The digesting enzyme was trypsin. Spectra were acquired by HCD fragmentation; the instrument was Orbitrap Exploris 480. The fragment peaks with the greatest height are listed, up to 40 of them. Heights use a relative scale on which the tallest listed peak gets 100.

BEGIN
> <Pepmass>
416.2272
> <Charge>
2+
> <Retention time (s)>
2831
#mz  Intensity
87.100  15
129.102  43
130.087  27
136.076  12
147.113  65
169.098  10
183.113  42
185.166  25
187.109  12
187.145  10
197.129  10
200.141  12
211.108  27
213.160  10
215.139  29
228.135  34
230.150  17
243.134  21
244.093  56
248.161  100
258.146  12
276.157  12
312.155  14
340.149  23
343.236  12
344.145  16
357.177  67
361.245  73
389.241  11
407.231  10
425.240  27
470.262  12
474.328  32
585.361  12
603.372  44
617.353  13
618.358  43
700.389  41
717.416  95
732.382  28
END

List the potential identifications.
VDDILEK
Confidence: near certain, 99%
Alternatives: none found

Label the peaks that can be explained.
147.113,y1
276.157,y2
389.241,y3
617.353,y5
732.382,y6
129.102,y1-H2O
130.087,y1-NH3
258.146,y2-H2O
187.109,a2

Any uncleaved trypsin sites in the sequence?
No, none.

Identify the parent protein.
Dipeptidyl peptidase 3 (101739960, A0A8R1WH64), residues 742 to 748.